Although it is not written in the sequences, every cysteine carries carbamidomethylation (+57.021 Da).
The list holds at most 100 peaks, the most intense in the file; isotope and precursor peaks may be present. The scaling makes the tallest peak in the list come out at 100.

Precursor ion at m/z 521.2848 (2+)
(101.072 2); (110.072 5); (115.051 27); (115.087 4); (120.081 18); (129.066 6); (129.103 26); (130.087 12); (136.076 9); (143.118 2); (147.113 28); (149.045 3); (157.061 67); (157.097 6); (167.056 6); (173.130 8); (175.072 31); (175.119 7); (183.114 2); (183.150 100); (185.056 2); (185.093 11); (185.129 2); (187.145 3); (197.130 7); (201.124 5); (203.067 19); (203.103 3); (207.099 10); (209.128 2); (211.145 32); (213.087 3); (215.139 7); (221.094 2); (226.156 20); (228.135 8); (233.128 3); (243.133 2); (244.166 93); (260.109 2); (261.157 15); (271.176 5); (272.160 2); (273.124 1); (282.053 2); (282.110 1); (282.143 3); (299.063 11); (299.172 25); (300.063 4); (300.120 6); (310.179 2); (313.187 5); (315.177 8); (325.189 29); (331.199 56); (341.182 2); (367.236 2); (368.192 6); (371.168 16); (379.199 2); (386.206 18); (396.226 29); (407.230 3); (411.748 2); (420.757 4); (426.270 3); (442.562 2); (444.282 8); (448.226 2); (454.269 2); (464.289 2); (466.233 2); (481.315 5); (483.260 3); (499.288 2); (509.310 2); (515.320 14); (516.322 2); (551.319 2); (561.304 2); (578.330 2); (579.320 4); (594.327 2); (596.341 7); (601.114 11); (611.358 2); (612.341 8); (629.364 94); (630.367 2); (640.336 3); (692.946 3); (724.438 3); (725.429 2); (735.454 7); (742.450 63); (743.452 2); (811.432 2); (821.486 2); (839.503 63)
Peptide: SDPLNALSPK (99%)
Mods: none
Elemental formula: C45H76N12O16
Share of listed intensity explained: 71%
Bonds covered: 8 of 9
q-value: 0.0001
Protein: Fe/B12 periplasmic-binding domain-containing protein (HMPREF9195_00869, A0AA87TGX8)
Residues: 199-208
Assignments:
mz,ion
129.103,y1-H2O
130.087,y1-NH3
147.113,y1
157.097,SP-CO internal
173.130,LS-CO internal
175.072,a2
183.114,LS-H2O internal
183.150,PL-CO internal
185.056,b2-H2O
185.093,SP internal
185.129,AL internal
201.124,LS internal
203.067,b2
211.145,PL internal
213.087,DP internal
226.156,y2-H2O
228.135,LN internal
244.166,y2
272.160,ALS internal
282.110,b3-H2O
299.172,LNA internal
300.120,b3
313.187,y3-H2O
325.189,PLN internal
331.199,y3
386.206,NALS internal
396.226,PLNA internal
426.270,y4-H2O
444.282,y4
509.310,PLNAL internal
515.320,y5
516.322,y5 M+1
596.341,PLNALS internal
611.358,y6-H2O
612.341,y6-NH3
629.364,y6
630.367,y6 M+1
724.438,y7-H2O
742.450,y7
743.452,y7 M+1
821.486,y8-H2O
839.503,y8

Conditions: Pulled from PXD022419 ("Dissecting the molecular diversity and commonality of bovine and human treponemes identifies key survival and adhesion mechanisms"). Sample details: organism: Treponema sp. T19; material: cell pellet. Digestion: trypsin. The spectra were recorded on Q Exactive.